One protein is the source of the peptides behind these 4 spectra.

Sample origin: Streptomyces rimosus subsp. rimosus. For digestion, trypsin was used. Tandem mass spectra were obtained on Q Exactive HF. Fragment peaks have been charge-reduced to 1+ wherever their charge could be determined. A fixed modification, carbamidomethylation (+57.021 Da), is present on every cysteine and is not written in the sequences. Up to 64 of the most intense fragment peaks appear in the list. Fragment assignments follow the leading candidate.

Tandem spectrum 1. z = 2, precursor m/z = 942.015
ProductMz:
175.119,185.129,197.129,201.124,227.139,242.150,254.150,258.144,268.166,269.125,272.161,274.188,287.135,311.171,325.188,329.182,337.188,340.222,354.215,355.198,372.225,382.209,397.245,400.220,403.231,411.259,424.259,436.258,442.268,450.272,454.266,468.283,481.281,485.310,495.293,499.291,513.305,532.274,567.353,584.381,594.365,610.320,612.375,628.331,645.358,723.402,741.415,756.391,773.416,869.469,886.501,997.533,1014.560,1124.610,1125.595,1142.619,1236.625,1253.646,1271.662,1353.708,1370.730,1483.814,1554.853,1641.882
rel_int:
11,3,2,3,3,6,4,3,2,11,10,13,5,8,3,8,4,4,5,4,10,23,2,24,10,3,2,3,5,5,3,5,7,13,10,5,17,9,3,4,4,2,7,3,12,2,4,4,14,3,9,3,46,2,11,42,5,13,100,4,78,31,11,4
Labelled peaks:
175.119 → y1
274.188 → y2
403.231 → y3
532.274 → y4
645.358 → y5
773.416 → y6
886.501 → y7
1014.560 → y9
1142.619 → y10
1271.662 → y11
1370.730 → y12
1483.814 → y13
1554.853 → y14
1641.882 → y15
242.150 → b3
329.182 → b4
400.220 → b5
513.305 → b6
612.375 → b7
741.415 → b8
869.469 → b9
997.533 → b11
628.331 → y5-NH3
756.391 → y6-NH3
1124.610 → y10-H2O
1125.595 → y10-NH3
1253.646 → y11-H2O
1353.708 → y12-NH3
311.171 → b4-H2O
382.209 → b5-H2O
495.293 → b6-H2O
594.365 → b7-H2O
723.402 → b8-H2O
372.225 → a5
485.310 → a6
584.381 → a7
185.129 → int AL
201.124 → int LS
254.150 → int LSA-H2O
258.144 → int GLS
272.161 → int LSA
Possible sequences:
1. AGLSALVEQAGLQLEEVR, very high

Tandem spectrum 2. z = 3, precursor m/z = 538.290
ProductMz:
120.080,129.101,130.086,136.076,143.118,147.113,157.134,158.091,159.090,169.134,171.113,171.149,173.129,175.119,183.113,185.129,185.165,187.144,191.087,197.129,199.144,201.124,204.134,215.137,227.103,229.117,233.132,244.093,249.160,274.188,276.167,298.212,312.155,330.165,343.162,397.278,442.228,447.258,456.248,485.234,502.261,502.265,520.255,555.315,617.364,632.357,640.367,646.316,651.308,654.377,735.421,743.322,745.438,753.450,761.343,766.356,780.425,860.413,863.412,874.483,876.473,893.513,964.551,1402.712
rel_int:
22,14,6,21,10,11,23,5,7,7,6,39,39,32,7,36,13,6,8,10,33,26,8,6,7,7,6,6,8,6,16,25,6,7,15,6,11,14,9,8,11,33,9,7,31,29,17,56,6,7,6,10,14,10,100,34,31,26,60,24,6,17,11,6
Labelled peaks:
175.119 → y1
276.167 → y2
502.261 → y4
646.316 → y6
761.343 → y7
860.413 → y8
199.144 → b2
298.212 → b3
397.278 → b4
640.367 → b6
753.450 → b7
158.091 → y1-NH3
485.234 → y4-NH3
171.149 → a2
343.162 → int VEN
442.228 → int VVEN
456.248 → int VENL
Possible sequences:
1. VVVVENLVDGSPETR, very high

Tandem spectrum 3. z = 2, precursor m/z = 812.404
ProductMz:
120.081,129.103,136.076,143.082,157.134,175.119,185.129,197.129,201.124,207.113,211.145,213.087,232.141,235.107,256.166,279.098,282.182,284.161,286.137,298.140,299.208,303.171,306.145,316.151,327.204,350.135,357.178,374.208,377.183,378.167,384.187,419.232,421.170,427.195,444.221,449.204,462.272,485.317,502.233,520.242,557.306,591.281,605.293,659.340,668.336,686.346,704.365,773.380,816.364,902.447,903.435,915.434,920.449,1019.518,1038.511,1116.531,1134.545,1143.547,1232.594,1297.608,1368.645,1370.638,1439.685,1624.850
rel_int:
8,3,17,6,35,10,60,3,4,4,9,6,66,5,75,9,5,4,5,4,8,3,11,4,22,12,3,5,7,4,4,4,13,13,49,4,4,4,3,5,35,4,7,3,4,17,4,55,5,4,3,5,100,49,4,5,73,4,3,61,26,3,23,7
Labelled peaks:
175.119 → y1
232.141 → y2
444.221 → y4
557.306 → y5
686.346 → y6
773.380 → y7
920.449 → y8
1019.518 → y9
1134.545 → y10
1297.608 → y11
1368.645 → y12
1439.685 → y13
185.129 → b2
256.166 → b3
327.204 → b4
605.293 → b6
704.365 → b7
427.195 → y4-NH3
668.336 → y6-H2O
902.447 → y8-H2O
1116.531 → y10-H2O
157.134 → a2
299.208 → a4
143.082 → int AA
207.113 → int AY-CO
211.145 → int LP
213.087 → int PD
235.107 → int AY
279.098 → int YD
306.145 → int AAY
350.135 → int AYD
378.167 → int YDV
419.232 → int LAAY
421.170 → int AAYD
449.204 → int AYDV
120.081 → F immonium
136.076 → Y immonium
Possible sequences:
1. ALAAYDVFSELPDGR, very high

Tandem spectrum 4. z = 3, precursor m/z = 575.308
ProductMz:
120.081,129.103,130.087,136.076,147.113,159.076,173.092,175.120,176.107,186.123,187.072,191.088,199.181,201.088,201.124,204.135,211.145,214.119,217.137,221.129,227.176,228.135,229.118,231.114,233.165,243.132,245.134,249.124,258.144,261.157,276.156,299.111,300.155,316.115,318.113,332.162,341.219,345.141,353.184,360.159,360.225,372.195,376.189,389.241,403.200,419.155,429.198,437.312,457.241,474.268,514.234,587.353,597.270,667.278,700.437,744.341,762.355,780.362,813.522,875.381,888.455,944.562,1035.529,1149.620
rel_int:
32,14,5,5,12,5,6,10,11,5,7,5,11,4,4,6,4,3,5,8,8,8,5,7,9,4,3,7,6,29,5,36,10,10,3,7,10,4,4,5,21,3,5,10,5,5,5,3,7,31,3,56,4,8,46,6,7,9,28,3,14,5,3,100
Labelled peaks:
147.113 → y1
204.135 → y2
261.157 → y3
360.225 → y4
474.268 → y5
587.353 → y6
700.437 → y7
813.522 → y8
944.562 → y9
249.124 → b2
667.278 → b6
780.362 → b7
129.103 → y1-H2O
130.087 → y1-NH3
186.123 → y2-H2O
457.241 → y5-NH3
231.114 → b2-H2O
332.162 → b3-H2O
403.200 → b4-H2O
762.355 → b7-H2O
221.129 → a2
173.092 → int TA
199.181 → int LL-CO
201.124 → int DL-CO
214.119 → int NV
217.137 → int LM-CO
227.176 → int LL
228.135 → int LN
229.118 → int DL
245.134 → int LM
318.113 → int AMD
341.219 → int LLN
360.159 → int MDL
120.081 → F immonium
Possible sequences:
1. FTTAMDLMLLLNVGGK, very high

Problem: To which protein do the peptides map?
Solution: Multifunctional cyclase-dehydratase-3-O-methyl transferase TcmN (tcmN1, A0ABY3YTA2).

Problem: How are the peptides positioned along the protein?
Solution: ALAAYDVFSELPDGR (68-82), VVVVENLVDGSPETR (278-292), FTTAMDLMLLLNVGGK (293-308), AGLSALVEQAGLQLEEVR (313-330).

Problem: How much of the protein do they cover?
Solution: Together they cover 64 out of 345 residues (19%).